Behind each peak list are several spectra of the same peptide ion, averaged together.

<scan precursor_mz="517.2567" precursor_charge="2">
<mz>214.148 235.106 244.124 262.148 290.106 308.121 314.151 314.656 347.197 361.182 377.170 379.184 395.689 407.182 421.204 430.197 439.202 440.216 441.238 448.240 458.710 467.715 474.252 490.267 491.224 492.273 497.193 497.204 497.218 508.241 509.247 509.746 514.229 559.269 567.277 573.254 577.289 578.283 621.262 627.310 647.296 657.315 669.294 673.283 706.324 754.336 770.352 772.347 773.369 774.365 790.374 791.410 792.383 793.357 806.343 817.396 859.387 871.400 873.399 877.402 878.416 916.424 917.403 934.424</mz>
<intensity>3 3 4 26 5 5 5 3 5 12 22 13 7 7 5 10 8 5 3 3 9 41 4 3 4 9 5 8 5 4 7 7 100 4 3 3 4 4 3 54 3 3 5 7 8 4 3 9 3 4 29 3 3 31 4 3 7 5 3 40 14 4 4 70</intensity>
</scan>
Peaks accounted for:
y2 262.148
y3 377.170
y4 514.229
y5 627.310
y5++ 314.151
y6 790.374
y6++ 395.689
y7 877.402
y7++ 439.202
y8 934.424
y8++ 467.715
b3 244.124
b4 407.182
b6 657.315
b7 772.347
b8 859.387
b8++ 430.197
y4-NH3 497.204
y8-H2O 916.424
y8-NH3 917.403
y8-H2O++ 458.710
b7-H2O 754.336
precursor-H2O++ 508.241
internal GSY-H2O 290.106
internal GSY 308.121
internal GSYI 421.204
y5++ iso1 314.656
y7 iso1 878.416
Sequence: VGSYIHDSR (very high)
Modifications: none
Chemical formula: C44H68N14O15
Calculated monoisotopic mass: 1032.4989 Da
Bonds covered: 8 of 8
Residues the ladder does not order: none

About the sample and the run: Taxonomy: Zea mays. Fragmentation technique: CID.